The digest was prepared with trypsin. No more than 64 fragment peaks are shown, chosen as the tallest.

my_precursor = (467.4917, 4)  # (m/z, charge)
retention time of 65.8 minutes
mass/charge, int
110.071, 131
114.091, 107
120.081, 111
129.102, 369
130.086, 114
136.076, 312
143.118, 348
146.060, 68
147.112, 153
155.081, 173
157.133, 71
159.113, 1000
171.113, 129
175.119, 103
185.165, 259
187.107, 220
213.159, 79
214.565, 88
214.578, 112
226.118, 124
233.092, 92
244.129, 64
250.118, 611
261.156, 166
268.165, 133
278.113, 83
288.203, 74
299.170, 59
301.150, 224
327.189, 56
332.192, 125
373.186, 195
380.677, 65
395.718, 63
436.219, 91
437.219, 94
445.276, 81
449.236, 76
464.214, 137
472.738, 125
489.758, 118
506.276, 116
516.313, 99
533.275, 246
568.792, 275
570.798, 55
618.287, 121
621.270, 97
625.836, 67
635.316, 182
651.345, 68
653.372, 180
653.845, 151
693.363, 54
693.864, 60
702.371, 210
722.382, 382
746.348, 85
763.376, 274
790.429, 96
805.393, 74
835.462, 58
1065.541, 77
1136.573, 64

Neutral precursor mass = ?
From (m/z − 1.00728) × 4 we get 1865.938 Da.

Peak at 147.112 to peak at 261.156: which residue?
The match is asparagine (N): gap 114.044, residue mass 114.043.

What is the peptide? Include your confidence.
{"SVNYPGLASNANYALANK": "90%"}

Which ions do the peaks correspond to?
147.112 is y1+ +K, 261.156 is y2+ +N, 332.192 is y3+ +A, 445.276 is y4+ +L, 516.313 is y5+ +A, 489.758 is y9++, 1065.541 is y10+ +S, 533.275 is y10++, 1136.573 is y11+ +A, 568.792 is y11++, 653.845 is y13++ +GL, 702.371 is y14++ +P, 187.107 is b2+ +SV, 301.150 is b3+ +N, 464.214 is b4+ +Y, 618.287 is b6+ +PG, 129.102 is y1-H2O+, 130.086 is y1-NH3+, 244.129 is y2-NH3+, 693.363 is y14-H2O++, 159.113 is a2+, 436.219 is a4+, 143.118 is int GL-CO, 155.081 is int PG, 171.113 is int GL, 250.118 is int NY-CO, 268.165 is int PGL, 278.113 is int NY, 299.170 is int LAN, 136.076 is imm Y, 693.864 is y14-H2O++ 13C

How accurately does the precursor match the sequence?
Against the calculated m/z of 467.4891, the error is +5.6 ppm.

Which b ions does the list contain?
b2, b3, b4 and b6.

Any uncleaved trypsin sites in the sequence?
None.

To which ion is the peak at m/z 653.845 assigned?
m/z 653.845 is labelled y13++, which refers to the last 13 residues (GLASNANYALANK), charge 2+.